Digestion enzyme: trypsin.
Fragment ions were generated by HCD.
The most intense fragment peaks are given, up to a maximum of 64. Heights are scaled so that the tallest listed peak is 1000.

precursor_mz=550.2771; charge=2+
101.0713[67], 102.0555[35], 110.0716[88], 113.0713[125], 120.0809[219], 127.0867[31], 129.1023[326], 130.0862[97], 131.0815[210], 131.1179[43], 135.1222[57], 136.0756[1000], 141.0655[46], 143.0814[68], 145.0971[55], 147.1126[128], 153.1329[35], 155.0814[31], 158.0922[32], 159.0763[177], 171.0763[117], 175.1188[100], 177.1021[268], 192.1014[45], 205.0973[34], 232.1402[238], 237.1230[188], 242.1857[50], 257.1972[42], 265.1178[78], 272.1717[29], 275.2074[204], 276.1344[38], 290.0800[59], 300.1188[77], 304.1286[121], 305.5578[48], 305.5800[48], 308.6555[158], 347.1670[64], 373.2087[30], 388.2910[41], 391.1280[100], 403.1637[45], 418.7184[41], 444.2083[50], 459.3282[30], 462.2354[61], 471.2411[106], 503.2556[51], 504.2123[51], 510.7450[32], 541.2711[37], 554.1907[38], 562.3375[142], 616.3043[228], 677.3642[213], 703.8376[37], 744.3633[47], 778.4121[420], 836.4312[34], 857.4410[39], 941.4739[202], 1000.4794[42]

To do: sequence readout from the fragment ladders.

The precursor sits at m/z 550.2771 with charge 2+, so the neutral mass is 1098.540 Da.

y ladder, starting at 19.018 for water plus a proton, read from the C-terminus:
y1 147.1126: +128.0948 = K
y2 275.2074: +128.0948 = K
y3 388.2910: +113.0836 = L/I
y4 459.3282: +71.0372 = A
y5 562.3375: +103.0093 = C
y6 677.3642: +115.0267 = D
y7 778.4121: +101.0479 = T
y8 941.4739: +163.0618 = Y
Between the last y ion and the whole peptide (MH+): 158.07 = a gap consistent with A + S, or G + T

That gives [gap 158.07]YTDCALKK; these steps do not settle the rest. I and L are not distinguished.

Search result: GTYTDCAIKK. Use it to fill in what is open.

158.07 = GT (calculated 158.069)
The peptide's calculated mass is 1098.538 Da.

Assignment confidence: very strong, 99%
Annotation: 129.1023: y1-H2O | 130.0862: y1-NH3 | 131.0815: a2 | 136.0756: Imm-Y | 141.0655: b2-H2O | 147.1126: y1 | 159.0763: b2 | 237.1230: int(TY-CO) | 242.1857: int(IK) | 257.1972: y2-H2O | 265.1178: int(TY) | 275.2074: y2 | 290.0800: int(DCA) | 304.1286: b3-H2O | 388.2910: y3 | 391.1280: int(TDCA) | 403.1637: int(DCAI) | 459.3282: y4 | 462.2354: y8-H2O++ | 471.2411: y8++ | 541.2711: p-H2O++ | 562.3375: y5 | 677.3642: y6 | 778.4121: y7 | 941.4739: y8